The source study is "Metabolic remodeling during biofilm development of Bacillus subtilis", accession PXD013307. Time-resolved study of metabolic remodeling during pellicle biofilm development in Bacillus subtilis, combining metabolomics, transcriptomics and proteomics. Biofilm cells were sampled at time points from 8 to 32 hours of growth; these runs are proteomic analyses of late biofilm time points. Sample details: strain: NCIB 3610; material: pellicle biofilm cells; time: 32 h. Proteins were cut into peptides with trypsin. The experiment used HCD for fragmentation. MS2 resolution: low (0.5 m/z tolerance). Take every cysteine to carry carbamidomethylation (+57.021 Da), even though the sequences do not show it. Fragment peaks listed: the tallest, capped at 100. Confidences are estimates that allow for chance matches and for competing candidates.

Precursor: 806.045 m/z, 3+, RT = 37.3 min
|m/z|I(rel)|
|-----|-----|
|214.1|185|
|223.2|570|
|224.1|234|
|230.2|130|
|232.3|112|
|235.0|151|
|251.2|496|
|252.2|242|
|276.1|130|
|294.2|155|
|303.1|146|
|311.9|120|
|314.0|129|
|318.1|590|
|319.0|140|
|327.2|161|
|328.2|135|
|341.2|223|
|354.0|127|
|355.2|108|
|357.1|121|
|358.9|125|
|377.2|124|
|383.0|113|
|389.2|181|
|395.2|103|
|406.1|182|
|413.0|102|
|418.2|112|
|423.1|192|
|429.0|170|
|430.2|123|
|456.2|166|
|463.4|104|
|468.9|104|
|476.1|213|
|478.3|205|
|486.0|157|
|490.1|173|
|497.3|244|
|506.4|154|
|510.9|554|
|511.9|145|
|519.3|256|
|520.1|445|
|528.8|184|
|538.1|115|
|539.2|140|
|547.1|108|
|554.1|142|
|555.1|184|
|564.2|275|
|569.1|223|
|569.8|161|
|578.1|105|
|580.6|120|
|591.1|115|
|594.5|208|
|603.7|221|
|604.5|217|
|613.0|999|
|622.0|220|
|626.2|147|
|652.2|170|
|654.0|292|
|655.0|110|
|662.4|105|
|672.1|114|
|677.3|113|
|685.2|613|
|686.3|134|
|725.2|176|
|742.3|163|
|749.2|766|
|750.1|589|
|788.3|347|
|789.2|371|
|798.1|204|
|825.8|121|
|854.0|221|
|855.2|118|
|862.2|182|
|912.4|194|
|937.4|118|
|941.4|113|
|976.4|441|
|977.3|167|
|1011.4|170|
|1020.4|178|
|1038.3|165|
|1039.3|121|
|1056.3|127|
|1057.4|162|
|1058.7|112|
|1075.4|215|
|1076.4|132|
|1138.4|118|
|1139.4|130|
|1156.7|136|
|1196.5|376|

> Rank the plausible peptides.
CAADHVAETTVSVVNLPNDEM[+15.9949]K
Confidence: confident

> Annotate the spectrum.
y2+ at 294.2, b3+ at 303.1, y3+ at 423.1, b9++ at 478.3, b10++ at 528.8, y4+ at 538.1, b5+ at 555.1, b11++ at 578.1, y5+ at 652.2, b6+ at 654.0, b6+ isotope at 655.0, b7+ at 725.2, y6+ at 749.2, y7+ at 862.2, y8+ at 976.4, y8+ isotope at 977.3, b10-H2O+ at 1038.3, b10-H2O+ isotope at 1039.3, b10+ at 1056.3, y19++ or y9-H2O+ at 1057.4, y9+ at 1075.4, y9+ isotope at 1076.4